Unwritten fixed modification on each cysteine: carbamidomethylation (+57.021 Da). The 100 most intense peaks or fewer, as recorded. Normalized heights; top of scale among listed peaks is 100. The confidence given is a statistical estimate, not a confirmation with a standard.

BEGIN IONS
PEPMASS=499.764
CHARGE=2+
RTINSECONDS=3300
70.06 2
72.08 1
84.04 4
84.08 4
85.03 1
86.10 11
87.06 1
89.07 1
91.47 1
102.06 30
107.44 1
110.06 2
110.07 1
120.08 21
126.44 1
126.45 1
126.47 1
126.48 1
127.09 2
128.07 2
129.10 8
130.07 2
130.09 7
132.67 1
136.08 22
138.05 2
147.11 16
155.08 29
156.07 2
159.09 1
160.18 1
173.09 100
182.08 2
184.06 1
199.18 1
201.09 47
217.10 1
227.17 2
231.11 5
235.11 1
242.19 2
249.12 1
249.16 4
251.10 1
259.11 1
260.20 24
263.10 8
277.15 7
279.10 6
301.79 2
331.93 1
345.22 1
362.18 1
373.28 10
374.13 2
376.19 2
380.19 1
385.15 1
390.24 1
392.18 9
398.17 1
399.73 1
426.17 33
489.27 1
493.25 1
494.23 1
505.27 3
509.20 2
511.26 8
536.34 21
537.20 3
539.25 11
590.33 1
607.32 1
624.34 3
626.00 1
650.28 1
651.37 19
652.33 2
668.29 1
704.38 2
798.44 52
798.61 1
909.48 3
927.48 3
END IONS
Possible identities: {"AEFDYLLK": "99%"}
Formula: C48H71N9O14 | Intensity explained: 82% | Protein match: Elongation factor G, mitochondrial (MEF1, A0A8S9A0X7) | Protein positions: 588-595 | Species: Sordaria macrospora | Observed mass: 997.513 Da | Order not shown by the fragments: none
Interpreted peaks:
  84.04 imm E-H2O
  84.08 imm K-NH3
  86.10 imm L/I
  102.06 imm E
  120.08 imm F
  129.10 y1-H2O
  130.09 y1-NH3
  136.08 imm Y
  147.11 y1
  173.09 a2
  199.18 int LL-CO
  201.09 b2
  227.17 int LL
  235.11 int FD-CO
  242.19 y2-H2O
  249.16 int YL-CO
  251.10 int DY-CO
  260.20 y2
  263.10 int FD
  277.15 int YL
  279.10 int DY
  373.28 y3
  390.24 int YLL
  392.18 int DYL
  399.73 y6++
  426.17 int FDY
  505.27 int DYLL
  536.34 y4
  539.25 int FDYL
  651.37 y5
  798.44 y6
  909.48 y7-H2O
  927.48 y7

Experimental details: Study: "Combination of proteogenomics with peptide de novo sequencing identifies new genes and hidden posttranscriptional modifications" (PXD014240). The sample analysed here came from Sordaria macrospora. Recorded for this sample: strain: R19027 (wild type); genotype: wild type; genome: PRJNA391581; material: mycelium; time: 7 days; medium: BMM liquid medium; method: trypsin digestion, pH 8. enzyme=trypsin.